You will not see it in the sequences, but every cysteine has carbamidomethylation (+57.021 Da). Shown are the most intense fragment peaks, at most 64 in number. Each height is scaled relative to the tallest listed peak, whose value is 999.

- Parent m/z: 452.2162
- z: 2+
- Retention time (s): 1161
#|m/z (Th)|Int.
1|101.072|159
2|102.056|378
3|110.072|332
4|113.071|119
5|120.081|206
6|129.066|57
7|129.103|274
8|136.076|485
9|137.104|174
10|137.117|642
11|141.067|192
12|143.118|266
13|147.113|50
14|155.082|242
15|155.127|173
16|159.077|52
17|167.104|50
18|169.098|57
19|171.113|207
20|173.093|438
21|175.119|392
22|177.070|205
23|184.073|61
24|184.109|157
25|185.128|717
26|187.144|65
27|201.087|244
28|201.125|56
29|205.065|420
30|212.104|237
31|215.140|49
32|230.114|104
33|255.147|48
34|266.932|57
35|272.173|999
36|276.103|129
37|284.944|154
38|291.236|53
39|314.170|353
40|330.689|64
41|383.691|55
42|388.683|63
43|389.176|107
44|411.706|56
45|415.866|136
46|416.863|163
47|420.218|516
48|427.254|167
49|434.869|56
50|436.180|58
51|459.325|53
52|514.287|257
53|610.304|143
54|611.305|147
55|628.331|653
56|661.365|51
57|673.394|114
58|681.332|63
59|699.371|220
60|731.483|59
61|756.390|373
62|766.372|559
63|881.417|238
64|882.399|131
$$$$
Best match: M(ox)GANSLER(+10)
Estimated confidence: 99%
Close rivals: none
Molecular formula: C28[13C]6H60N8[15N]4O14S
Calculated mass: 902.4155 Da
Precursor mass error: +2.6 ppm
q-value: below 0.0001
Protein: Heterogeneous nuclear ribonucleoprotein M (HNRNPM, P52272)
Neutral mass: 902.418 Da
Residues the ladder does not order: none
Annotated peaks:
102.06: immonium E
141.07: b2-CH4SO
177.07: a2
185.13: y1
205.07: b2
212.10: b3-CH4SO
276.10: b3
314.17: y2
420.22: p-CH4SO++
427.25: y3
514.29: y4
611.31: y5-NH3
628.33: y5
699.37: y6
756.39: y7

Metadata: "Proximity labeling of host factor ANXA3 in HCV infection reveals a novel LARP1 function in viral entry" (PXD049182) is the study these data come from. The sample: organism: Homo sapiens; hepatitis C virus; strain: Huh7.5; material: cell lysate streptavidin pull-down; extract: biotinylated proteins, streptavidin enrichment, in-gel trypsin digest. Proteins were proteolysed with trypsin. Data were collected with HCD fragmentation on Q Exactive.